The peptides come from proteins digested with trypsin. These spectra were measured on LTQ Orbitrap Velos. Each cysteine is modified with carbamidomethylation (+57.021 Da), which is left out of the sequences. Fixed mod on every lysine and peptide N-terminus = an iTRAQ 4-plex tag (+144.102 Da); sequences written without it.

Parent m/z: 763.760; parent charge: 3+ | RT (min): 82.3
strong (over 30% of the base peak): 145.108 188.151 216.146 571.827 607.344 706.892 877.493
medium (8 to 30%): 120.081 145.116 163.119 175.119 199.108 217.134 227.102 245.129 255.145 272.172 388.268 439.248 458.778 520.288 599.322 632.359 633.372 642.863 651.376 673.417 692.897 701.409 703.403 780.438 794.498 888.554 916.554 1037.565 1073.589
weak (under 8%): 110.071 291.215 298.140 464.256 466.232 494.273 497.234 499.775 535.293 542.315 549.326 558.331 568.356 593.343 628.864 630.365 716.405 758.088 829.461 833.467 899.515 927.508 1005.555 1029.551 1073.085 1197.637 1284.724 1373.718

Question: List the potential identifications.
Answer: APPRPGPVPEAAQPFLFTPR
Confidence: 0.99

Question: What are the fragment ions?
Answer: 877.493 -> y7, 216.146 -> b1, 188.151 -> a1, 145.108 -> whole tag, 706.892 -> b13²⁺, 607.344 -> b11²⁺, 571.827 -> b10²⁺, 633.372 -> y5, 1037.565 -> y19²⁺, 642.863 -> b12²⁺, 520.288 -> y4, 780.438 -> y6, 227.102 -> internal PE, 888.554 -> a8, 217.134 -> internal PF-CO, 255.145 -> y2-NH3, 458.778 -> b8²⁺, 916.554 -> b8, 245.129 -> internal PF, 272.172 -> y2, 175.119 -> y1, 703.403 -> b6-NH3, 439.248 -> y7²⁺, 199.108 -> internal TP, 120.081 -> imm(F), 758.088 -> prec-NH3³⁺, 497.234 -> internal PEAAQ, 494.273 -> y8-H2O²⁺, 1005.555 -> y8, 298.140 -> internal PEA, 549.326 -> b4-NH3, 1373.718 -> y12, 899.515 -> b8-NH3, 1284.724 -> b12

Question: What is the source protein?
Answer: Myosin-14 (MYH14, Q7Z406), residues 13 to 32.

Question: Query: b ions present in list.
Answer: b1, b8, b10, b11, b12 and b13.

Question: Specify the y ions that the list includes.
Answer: y1, y2, y4, y5, y6, y7, y8, y12 and y19.